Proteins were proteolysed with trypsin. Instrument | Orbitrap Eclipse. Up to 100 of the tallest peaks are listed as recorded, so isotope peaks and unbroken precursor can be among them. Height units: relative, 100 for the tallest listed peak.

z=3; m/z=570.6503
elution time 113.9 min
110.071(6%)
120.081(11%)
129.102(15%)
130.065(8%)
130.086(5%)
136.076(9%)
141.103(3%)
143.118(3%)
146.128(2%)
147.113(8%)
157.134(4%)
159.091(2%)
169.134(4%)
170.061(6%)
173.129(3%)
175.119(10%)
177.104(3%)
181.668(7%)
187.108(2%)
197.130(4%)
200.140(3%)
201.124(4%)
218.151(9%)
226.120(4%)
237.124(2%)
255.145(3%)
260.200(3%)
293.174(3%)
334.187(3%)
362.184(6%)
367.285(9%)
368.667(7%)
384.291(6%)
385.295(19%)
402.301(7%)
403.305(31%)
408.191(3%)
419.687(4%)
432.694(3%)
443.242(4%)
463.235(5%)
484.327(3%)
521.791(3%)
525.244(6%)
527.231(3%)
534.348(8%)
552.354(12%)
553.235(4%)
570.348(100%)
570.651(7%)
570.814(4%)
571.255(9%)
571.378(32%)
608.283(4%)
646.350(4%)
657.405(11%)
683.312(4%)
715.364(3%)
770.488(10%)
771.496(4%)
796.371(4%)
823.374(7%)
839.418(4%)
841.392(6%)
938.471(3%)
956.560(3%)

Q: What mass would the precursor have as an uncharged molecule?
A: Subtract 1.00728 from the m/z and multiply the result by 3: 1708.929 Da.

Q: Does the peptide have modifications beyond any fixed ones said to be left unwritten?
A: Yes, the peptide carries cyclisation to pyroglutamate on the N-terminus.

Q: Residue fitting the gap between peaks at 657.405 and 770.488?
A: Spacing 113.083 -> leucine or isoleucine (L/I), residue mass 113.084.

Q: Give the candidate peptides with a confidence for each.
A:
#1 (pyro)-QLHTYGASVLSRPVAK, 99%

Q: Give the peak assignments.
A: 129.102 y1-H2O; 657.405 y6; 770.488 y7; 218.151 y2; 136.076 Y immonium; 147.113 y1; 823.374 b8-H2O; 570.651 parent^3+; 110.071 H immonium; 362.184 b3; 841.392 b8; 463.235 b4; 130.086 y1-NH3; 771.496 y7 iso1; 201.124 y2-NH3; 197.130 a2; 608.283 b5-H2O; 683.312 b6; 200.140 y2-H2O; 334.187 a3

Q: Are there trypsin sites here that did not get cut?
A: The peptide contains none.

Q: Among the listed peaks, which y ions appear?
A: y1, y2, y6 and y7.

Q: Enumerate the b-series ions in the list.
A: b3, b4, b6 and b8.